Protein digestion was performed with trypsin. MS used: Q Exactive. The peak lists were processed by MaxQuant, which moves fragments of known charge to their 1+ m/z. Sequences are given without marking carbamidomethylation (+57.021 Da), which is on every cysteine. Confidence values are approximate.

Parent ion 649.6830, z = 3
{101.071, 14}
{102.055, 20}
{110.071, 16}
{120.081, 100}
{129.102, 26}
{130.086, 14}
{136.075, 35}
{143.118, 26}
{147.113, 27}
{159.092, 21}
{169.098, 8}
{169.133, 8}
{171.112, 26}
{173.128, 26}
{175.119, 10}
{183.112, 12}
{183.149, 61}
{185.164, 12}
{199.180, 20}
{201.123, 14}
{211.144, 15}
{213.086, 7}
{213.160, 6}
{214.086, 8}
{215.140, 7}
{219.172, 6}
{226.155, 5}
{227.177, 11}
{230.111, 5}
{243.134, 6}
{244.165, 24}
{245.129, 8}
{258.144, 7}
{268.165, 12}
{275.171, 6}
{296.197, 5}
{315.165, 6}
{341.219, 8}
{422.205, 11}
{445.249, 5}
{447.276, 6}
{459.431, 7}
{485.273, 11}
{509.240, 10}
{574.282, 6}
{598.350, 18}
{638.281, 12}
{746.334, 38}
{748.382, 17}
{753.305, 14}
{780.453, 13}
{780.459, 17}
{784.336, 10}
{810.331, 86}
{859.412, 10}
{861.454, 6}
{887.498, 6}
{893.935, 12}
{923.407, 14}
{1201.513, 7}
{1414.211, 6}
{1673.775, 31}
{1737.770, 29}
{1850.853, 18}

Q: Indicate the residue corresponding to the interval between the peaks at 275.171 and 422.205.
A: Observed 147.034, residue mass 147.035, matched to methionine (M) with oxidation.

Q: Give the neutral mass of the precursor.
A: The expression (m/z − 1.00728) × 3 evaluates to 1946.027 Da.

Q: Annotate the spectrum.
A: 147.113: y_1+, 275.171: y_2+, 422.205: y_3+, 509.240: y_4+, 638.281: y_5+, 753.305: y_6+, 810.331: y_7+, 923.407: y_8+, 171.112: b_2+, 258.144: b_3+, 485.273: b_5+, 598.350: b_6+, 129.102: y_1-H2O+, 130.086: y_1-NH3+, 574.282: y_5-CH4SO+, 746.334: y_7-CH4SO+, 859.412: y_8-CH4SO+, 780.459: b_8-H2O+, 143.118: a_2+, 315.165: internal SNL, 341.219: internal NLI, 101.071: immonium Q, 102.055: immonium E

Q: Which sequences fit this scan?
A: VASNLIVTLLLGDESM(ox)QK
Estimated probability: 90%
Alternative assignments: none close